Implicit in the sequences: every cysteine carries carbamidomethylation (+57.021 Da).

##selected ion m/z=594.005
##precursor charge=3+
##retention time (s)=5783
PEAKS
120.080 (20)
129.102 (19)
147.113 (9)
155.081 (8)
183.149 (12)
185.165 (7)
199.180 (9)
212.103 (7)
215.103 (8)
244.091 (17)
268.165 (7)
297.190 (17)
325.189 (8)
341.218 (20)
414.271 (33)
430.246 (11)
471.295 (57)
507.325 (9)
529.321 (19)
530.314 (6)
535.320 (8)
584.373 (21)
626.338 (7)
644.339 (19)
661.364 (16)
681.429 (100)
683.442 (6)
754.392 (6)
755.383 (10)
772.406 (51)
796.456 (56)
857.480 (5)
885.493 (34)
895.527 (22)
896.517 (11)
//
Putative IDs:
1. KMGLVDQLVDPLGPGIK, confident
PTMs: none | Theoretical neutral mass: 1778.9964 Da | Backbone bonds with an ion: 11 of 16 | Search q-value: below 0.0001 | Source protein: Trifunctional enzyme subunit alpha, mitochondrial (Hadha, Q64428) | Organism: Rattus norvegicus | Measured neutral mass: 1778.993 Da
Annotation:
mz,ion
681.429,y7
471.295,y5
796.456,y8
772.406,b7
885.493,b8
414.271,y4
895.527,y9
584.373,y6
341.218,y7^2
129.102,y1-H2O
644.339,b6
529.321,b5
244.091,internal-DQ
430.246,b4
755.383,b7-NH3
147.113,y1
215.103,internal-VD
325.189,internal-LGPG
155.081,internal-GP
535.320,internal-PLGPGI
268.165,internal-PLG
212.103,internal-GPG
626.338,b6-H2O
754.392,b7-H2O

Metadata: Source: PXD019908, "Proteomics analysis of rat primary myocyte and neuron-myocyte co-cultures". Sample species: Rattus norvegicus. Digestion protease: trypsin. Instrument of acquisition: Q Exactive.